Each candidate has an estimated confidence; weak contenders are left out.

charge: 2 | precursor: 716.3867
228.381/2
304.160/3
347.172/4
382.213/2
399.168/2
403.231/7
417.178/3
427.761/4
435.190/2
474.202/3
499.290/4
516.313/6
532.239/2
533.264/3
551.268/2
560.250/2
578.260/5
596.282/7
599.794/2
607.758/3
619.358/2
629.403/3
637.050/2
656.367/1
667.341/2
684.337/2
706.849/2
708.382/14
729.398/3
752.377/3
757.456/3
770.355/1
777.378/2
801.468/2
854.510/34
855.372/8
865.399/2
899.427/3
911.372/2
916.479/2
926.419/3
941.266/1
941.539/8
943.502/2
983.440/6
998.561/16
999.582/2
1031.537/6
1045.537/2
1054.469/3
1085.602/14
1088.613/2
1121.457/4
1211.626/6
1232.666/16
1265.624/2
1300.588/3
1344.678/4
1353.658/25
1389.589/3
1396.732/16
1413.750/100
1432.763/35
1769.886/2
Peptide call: QAFSGSPQILVER
Estimated confidence: 99%
Formula: C63H102N18O20
Calculated monoisotopic mass: 1430.7518 Da
Neutral mass: 1430.759 Da
Interpreted peaks: {"304.16": "y2", "347.17": "b3", "403.23": "y3", "417.18": "b4-NH3", "427.76": "y7^2", "474.20": "b5-NH3", "499.29": "y4-NH3", "516.31": "y4", "560.25": "b6-H2O", "578.26": "b6", "629.40": "y5", "757.46": "y6", "854.51": "y7", "899.43": "b9-NH3", "941.54": "y8", "998.56": "y9", "1085.60": "y10", "1232.67": "y11"}

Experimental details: The analysed material came from Phytophthora nicotianae. Experimental condition: material: zoospore cell body membrane fraction; time: zoospore stage; medium: V8 liquid medium, then 2% water agar for 7 days, zoospores released in water; extract: membrane-enriched (Mem-PER), SDS-PAGE gel band in-gel tryptic digest. Cleavage enzyme: trypsin. Acquisition instrument: timsTOF Pro.